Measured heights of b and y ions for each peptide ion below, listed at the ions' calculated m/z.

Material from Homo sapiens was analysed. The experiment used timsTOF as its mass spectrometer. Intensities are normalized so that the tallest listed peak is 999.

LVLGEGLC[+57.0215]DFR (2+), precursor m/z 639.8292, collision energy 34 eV
[213.160,999] b2
[569.329,898] b6
[326.244,671] b3
[383.265,671] b4
[896.393,648] y7
[953.415,570] y8
[767.350,492] y6
[1066.499,406] y9
[597.245,375] y4
[322.187,312] y2
[710.329,304] y5

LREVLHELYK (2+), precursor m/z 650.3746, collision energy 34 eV
[748.446,999] b6
[423.260,797] y3
[689.362,778] y5
[990.573,739] b8
[310.176,711] y2
[399.235,711] b3
[1153.636,701] b9
[877.489,615] b7
[611.388,528] b5
[802.446,461] y6

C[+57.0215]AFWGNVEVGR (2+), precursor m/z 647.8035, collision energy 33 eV
[460.251,999] y4
[379.143,771] b3
[1063.532,731] y9
[331.209,537] y3
[1063.467,497] b9
[736.287,480] b6
[232.140,445] y2
[916.464,337] y8
[559.320,291] y5
[622.244,274] b5
[232.075,240] b2

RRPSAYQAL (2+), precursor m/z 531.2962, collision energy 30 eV
[731.395,999] b6
[749.383,942] y7
[313.210,829] b2
[859.453,421] b7
[331.198,392] y3
[568.331,271] b5
[497.294,263] b4
[905.484,182] y8
[930.490,129] b8

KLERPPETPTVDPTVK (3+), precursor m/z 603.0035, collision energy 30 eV
[682.364,999] b12^2+
[425.743,850] b7^2+
[624.851,596] b11^2+
[444.282,587] y4
[559.309,579] y5
[524.793,535] b9^2+
[428.742,521] y8^2+
[718.891,486] y13^2+
[575.317,460] b10^2+
[246.181,434] y2
[479.266,403] y9^2+
[781.415,359] b14^2+
[951.526,346] b8
[830.949,329] b15^2+
[839.954,302] y15^2+
[850.478,267] b7
[527.330,263] b4
[658.377,263] y6
[476.267,237] b8^2+
[759.425,228] y7
[783.412,228] y14^2+
[957.525,228] y9
[1363.722,180] b12
[640.840,175] y12^2+
[856.477,175] y8

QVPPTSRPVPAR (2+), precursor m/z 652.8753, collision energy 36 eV
[1077.616,999] y10
[228.134,625] b2
[523.287,588] b5
[863.473,570] b8
[766.421,564] b7
[1059.595,405] b10